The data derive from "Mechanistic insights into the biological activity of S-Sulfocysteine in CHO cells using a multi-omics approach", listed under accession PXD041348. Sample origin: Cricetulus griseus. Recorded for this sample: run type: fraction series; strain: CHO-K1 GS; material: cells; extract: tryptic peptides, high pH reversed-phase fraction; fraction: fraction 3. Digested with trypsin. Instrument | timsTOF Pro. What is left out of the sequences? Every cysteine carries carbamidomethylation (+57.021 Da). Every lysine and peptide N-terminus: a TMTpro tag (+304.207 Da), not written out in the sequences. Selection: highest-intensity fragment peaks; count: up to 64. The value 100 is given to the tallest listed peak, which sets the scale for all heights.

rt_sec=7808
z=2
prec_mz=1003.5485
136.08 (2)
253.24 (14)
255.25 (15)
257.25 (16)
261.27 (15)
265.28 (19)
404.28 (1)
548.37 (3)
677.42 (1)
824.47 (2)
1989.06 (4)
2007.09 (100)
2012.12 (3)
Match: VLDQYQMFEPK (0.90)
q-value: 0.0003; Precursor neutral mass: 2005.082 Da; Peptide ends: one end was not made by the enzyme; Residues the ladder does not order: L2-M7, P10-K11
Identified fragments: 136.08 -> immonium Y; 404.28 -> b1; 548.37 -> y2; 677.42 -> y3; 824.47 -> y4